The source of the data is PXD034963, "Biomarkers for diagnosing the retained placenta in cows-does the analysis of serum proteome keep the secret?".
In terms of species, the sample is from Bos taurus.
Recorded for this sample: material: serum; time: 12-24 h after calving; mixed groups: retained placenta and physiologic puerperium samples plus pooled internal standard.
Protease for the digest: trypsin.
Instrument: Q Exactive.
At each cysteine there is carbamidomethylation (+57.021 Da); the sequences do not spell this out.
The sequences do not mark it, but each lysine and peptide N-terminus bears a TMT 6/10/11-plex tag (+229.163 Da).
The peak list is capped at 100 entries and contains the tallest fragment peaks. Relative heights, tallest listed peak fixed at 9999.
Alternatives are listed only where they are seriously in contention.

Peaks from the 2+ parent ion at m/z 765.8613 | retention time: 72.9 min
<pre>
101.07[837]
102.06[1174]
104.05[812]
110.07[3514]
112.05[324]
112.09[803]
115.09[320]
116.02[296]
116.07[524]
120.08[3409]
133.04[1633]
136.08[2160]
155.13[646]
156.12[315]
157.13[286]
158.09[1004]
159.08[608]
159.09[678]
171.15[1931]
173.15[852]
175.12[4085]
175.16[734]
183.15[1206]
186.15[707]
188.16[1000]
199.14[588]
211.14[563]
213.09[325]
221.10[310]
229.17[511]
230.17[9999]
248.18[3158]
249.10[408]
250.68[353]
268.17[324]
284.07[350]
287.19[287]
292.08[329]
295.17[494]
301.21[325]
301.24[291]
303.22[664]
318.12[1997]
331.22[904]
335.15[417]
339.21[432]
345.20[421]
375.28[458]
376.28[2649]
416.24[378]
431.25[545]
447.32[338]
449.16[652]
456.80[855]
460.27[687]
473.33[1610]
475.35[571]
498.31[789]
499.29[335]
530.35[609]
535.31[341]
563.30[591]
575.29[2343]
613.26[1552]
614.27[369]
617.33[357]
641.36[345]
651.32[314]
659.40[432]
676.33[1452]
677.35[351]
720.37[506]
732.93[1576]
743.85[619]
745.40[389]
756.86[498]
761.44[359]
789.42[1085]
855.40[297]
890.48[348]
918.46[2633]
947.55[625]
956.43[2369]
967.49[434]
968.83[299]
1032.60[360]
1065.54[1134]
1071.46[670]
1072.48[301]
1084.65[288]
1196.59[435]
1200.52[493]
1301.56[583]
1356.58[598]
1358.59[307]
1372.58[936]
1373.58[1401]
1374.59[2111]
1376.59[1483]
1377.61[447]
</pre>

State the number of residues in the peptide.
Peptide length = 10 residues.

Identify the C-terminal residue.
Arginine, i.e. R.

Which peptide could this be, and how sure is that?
{"TEDTIEFMCR": 0.99}

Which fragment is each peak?
102.06 imm E; 104.05 imm M; 112.09 imm R-NH3; 120.08 imm F; 133.04 imm C(cam); 158.09 y1-NH3; 175.12 y1; 230.17 intact tag; 303.22 a1; 318.12 y2-NH3; 331.22 b1; 335.15 y2; 449.16 y3-NH3; 460.27 b2; 575.29 b3; 613.26 y4; 676.33 b4; 756.86 precursor-H2O++; 789.42 b5; 855.40 y6; 918.46 b6; 956.43 y7; 1065.54 b7; 1071.46 y8; 1196.59 b8; 1200.52 y9; 1356.58 b9

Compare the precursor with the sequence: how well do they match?
The computed m/z is 765.8601; the error is therefore +1.5 ppm.

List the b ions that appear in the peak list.
b1, b2, b3, b4, b5, b6, b7, b8 and b9.

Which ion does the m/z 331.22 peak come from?
You are looking at b1 at m/z 331.22, which corresponds to the first residue (T), charge 1+.

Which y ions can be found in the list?
y1, y2, y4, y6, y7, y8 and y9.